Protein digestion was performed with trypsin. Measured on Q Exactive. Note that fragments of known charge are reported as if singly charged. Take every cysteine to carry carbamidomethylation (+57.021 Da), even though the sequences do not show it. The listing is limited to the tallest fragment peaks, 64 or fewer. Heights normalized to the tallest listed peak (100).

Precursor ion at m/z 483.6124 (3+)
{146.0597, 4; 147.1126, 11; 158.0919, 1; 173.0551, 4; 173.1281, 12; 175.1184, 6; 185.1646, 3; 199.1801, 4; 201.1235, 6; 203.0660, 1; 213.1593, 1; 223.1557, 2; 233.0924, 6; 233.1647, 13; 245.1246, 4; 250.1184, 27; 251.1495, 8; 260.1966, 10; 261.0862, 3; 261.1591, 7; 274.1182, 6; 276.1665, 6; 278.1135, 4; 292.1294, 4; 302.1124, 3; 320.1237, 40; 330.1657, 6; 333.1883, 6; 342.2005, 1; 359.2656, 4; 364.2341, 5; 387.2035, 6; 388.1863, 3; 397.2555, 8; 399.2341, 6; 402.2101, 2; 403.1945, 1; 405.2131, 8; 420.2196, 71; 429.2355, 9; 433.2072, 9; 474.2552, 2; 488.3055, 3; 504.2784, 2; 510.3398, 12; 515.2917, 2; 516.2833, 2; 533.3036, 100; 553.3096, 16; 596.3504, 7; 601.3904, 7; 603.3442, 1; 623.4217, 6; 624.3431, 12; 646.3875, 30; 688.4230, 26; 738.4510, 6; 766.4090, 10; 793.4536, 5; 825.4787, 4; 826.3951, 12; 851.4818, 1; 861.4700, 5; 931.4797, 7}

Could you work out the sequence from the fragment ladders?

At charge 3+, a precursor m/z of 483.6124 gives a neutral mass of 1447.815 Da.

The y series is read from the C-terminus and starts from water plus a proton (19.018):
y1 147.1126: +128.0948 = K
y2 260.1966: +113.0840 = L/I
y3 397.2555: +137.0589 = H
y4 510.3398: +113.0843 = L/I
y5 623.4217: +113.0819 = L/I
y6 738.4510: +115.0293 = D
y7 825.4787: +87.0277 = S
Spacing between the final y ion and MH+: 623.34 = a stretch of undetermined residues

From the N-terminus, the b series, with one proton (1.007) as its origin:
b? 399.2341: +398.2268 = a stretch of undetermined residues
b? 553.3096: +154.0755 = a gap that may be G + P (this step gives no order)
b? 624.3431: +71.0335 = A
b? 826.3951: +202.0520 = a gap that may be D + S (this step gives no order)

These steps get as far as [gap 398.2268][gap 154.0755]ASDLLHLK, leaving the gaps open. Read L as L or I.

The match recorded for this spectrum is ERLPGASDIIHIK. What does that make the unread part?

ERL weighs 398.228, for the gap of 398.2268.
PG weighs 154.074, for the gap of 154.0755.
Whole peptide: calculated 1447.815 Da, measured 1447.815.

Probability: 0.99
Assignments:
- 147.1126: y1
- 260.1966: y2
- 397.2555: y3
- 399.2341: b3
- 510.3398: y4
- 553.3096: b5
- 596.3504: a6
- 623.4217: y5
- 624.3431: b6
- 738.4510: y6
- 825.4787: y7
- 826.3951: b8